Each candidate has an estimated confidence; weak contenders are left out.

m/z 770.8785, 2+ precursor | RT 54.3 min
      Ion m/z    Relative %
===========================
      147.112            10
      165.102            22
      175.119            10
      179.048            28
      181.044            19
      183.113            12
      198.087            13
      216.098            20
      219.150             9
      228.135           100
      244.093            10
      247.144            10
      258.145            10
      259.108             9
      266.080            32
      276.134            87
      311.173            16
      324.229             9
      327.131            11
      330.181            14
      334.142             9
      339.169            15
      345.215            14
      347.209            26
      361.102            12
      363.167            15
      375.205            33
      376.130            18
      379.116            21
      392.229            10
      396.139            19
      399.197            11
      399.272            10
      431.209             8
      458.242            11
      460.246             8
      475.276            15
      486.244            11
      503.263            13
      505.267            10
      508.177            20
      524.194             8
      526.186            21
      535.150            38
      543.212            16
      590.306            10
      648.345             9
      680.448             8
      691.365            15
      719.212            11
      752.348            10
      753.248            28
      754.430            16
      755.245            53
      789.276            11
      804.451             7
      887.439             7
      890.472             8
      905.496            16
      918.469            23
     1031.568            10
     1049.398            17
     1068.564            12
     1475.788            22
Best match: AGNETYTITDTVQK, probability 0.90
Mods: none | Molecular formula: C65H105N17O26 | Precursor error: +0.5 ppm | Share of listed intensity explained: 7% | Protein match: Peptidase M24 domain-containing protein (g.19474, A0A1B6FVG0) | Position in protein: 152-165 | Precursor neutral mass: 1539.742 Da
Marked peaks:
147.112,y1 +K
590.306,y5
691.365,y6 +T
804.451,y7 +I
905.496,y8 +T
1068.564,y9 +Y
258.145,y2-NH3

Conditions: Experimental condition: organism: Cuerna striata; material: spermatostyles (pooled from several males); extract: SDS-PAGE gel slice, in-gel tryptic digest; fraction: gel slice 4. The sample was digested using trypsin. Measured on Orbitrap Fusion Lumos.